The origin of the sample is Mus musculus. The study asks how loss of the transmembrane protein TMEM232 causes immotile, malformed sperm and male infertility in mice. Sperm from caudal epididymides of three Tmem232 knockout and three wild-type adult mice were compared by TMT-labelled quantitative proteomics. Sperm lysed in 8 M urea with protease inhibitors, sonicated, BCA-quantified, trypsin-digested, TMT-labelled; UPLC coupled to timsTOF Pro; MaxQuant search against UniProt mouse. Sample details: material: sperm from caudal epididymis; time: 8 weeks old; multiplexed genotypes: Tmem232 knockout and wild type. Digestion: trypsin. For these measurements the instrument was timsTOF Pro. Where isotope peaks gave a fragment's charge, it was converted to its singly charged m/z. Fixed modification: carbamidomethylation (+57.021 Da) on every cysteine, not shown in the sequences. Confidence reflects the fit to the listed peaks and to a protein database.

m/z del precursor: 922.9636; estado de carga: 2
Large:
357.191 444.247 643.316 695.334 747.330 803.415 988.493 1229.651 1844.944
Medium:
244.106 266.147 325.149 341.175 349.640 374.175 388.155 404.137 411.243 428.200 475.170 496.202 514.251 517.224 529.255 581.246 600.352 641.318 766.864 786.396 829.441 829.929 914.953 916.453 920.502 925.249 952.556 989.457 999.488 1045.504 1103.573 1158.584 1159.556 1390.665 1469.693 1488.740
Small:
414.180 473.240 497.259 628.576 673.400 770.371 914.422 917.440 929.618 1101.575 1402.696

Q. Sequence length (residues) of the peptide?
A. 17 residues.

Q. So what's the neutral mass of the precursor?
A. Subtract 1.00728 from the m/z and multiply the result by 2: 1843.913 Da.

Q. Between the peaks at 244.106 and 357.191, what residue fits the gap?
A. The residue matching the gap of 113.085 is leucine or isoleucine (L/I), residue mass 113.084.

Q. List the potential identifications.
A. WGLVCAGLADMARPAEK, 0.99

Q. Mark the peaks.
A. 244.106 b2 | 357.191 b3 | 444.247 y4 | 600.352 y5 | 695.334 y13++ | 829.929 y16++ | 917.440 y8 | 988.493 y9 | 1101.575 y10 | 1158.584 y11 | 1229.651 y12 | 1488.740 y14

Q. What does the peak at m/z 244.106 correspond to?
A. m/z 244.106 is assigned as b2, that is, the first 2 residues (WG), charge 1+.